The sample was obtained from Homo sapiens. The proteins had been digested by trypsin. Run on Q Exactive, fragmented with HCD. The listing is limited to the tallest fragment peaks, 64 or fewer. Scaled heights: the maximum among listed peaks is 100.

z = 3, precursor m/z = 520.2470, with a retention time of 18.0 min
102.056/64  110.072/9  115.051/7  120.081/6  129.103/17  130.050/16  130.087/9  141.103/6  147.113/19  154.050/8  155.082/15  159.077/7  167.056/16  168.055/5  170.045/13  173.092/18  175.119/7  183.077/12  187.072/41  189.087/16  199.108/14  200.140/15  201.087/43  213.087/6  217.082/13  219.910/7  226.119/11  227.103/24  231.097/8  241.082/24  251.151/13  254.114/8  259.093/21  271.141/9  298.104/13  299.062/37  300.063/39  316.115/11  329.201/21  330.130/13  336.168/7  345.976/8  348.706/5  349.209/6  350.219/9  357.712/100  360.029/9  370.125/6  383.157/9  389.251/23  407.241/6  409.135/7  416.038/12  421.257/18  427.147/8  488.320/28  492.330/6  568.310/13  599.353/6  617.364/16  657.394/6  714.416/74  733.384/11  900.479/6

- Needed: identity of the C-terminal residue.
  Lysine, i.e. K.

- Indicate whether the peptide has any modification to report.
  Yes, modified as follows: a diglycine remnant of ubiquitin on K12.

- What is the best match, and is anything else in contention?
  EAAEEEGEPEVK(+114.04)K
Match confidence: almost certain
Could also be: none in contention

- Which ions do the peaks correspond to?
  a1 (102.056), y1-18 (129.103), y1-17 (130.087), y1 (147.113), int(EG-28) (159.077), a2 (173.092), b2-18 (183.077), int(EG) (187.072), int(EP-28) (199.108), b2 (201.087), int(EP) (227.103), int(EE-28) (231.097), int(EE-18) (241.082), b3-18 (254.114), int(EE) (259.093), int(EEG-18) (298.104), int(EEG) (316.115), int(AEE) (330.130), y5-18^2 (348.706), y5^2 (357.712), b4-18 (383.157), y2 (389.251), y3 (488.320), int(PEVK(+114.04)) (568.310), y4-18 (599.353), y4 (617.364), y5 (714.416), y7 (900.479)